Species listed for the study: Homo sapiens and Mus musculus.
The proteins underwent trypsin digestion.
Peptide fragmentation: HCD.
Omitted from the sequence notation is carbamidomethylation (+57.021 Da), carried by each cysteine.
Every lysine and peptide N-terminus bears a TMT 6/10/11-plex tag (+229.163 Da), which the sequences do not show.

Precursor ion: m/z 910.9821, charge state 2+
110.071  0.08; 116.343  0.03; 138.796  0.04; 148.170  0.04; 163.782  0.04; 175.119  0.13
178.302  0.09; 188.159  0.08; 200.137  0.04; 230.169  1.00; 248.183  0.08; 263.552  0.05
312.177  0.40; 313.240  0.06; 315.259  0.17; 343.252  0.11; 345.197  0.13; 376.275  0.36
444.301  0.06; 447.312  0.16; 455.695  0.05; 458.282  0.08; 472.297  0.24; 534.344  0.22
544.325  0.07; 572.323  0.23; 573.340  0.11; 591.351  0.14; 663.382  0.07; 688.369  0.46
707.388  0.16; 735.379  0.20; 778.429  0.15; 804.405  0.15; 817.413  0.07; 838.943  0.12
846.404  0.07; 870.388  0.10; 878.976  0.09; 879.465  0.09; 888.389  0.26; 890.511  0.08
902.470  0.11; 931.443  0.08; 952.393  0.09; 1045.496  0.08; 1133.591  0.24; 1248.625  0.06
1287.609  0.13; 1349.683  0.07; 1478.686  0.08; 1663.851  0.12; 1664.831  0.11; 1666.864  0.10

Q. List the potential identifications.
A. IETN(+0.98)ENNLESAK
Assignment confidence: 0.99

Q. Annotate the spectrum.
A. 376.28 -> y(1); 447.31 -> y(2); 534.34 -> y(3); 663.38 -> y(4); 890.51 -> y(6); 1133.59 -> y(8); 1248.63 -> y(9); 1349.68 -> y(10); 343.25 -> b(1); 472.30 -> b(2); 573.34 -> b(3); 688.37 -> b(4); 817.41 -> b(5); 931.44 -> b(6); 1045.50 -> b(7); 1287.61 -> b(9); 315.26 -> a(1); 444.30 -> a(2); 902.47 -> prec-NH3++; 230.17 -> whole tag

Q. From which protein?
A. Cytoskeleton-associated protein 4 (CKAP4, Q07065, Homo sapiens), residues 567 to 578 (other genes whose proteins hold it: 1).